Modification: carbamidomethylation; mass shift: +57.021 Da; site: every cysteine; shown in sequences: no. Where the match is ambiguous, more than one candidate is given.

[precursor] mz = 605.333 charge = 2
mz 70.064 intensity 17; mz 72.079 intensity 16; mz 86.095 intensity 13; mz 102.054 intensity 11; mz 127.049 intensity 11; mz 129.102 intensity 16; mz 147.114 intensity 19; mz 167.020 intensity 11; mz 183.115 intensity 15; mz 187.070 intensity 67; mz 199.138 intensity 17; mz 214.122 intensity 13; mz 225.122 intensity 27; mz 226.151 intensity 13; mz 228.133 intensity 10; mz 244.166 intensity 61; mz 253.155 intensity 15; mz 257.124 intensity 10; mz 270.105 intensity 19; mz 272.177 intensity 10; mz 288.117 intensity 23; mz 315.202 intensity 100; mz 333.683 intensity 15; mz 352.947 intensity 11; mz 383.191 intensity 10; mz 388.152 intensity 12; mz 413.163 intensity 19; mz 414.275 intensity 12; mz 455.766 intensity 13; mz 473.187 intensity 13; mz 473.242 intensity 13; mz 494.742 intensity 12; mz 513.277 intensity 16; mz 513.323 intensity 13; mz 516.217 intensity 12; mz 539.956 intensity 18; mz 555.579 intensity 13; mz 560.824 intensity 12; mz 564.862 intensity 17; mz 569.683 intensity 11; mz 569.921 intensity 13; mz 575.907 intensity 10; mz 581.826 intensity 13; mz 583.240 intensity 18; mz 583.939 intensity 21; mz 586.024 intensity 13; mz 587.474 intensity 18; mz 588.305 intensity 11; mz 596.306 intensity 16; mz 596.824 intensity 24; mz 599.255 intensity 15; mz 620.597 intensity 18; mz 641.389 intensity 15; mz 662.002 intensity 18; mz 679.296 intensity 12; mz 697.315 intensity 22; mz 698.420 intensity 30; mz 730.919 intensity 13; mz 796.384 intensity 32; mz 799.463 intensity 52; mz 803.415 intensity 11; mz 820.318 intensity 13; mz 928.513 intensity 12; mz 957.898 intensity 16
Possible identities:
* [Gln->pyro-Glu]-QIGETGQVVAPK, probability 99%
PTMs: cyclisation to pyroglutamate on the N-terminus; Matched intensity: 43%; Bonds covered: 10 of 11; Organism: Haloferax mediterranei; Order taken from the database: Q1-I2
Annotation:
70.064 → Imm-P
72.079 → Imm-V
86.095 → Imm-L/I
102.054 → Imm-E
129.102 → y1-H2O
147.114 → y1
225.122 → b2
244.166 → y2
288.117 → int(GET)
315.202 → y3
414.275 → y4
596.824 → prec-NH3²⁺
641.389 → y6
679.296 → b7-H2O
697.315 → b7
698.420 → y7
796.384 → b8
799.463 → y8
928.513 → y9

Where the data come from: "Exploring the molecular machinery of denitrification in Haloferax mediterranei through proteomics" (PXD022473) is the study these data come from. The sample analysed here came from Haloferax mediterranei ATCC 33500. The digesting enzyme was trypsin. How were the ions fragmented? By CID.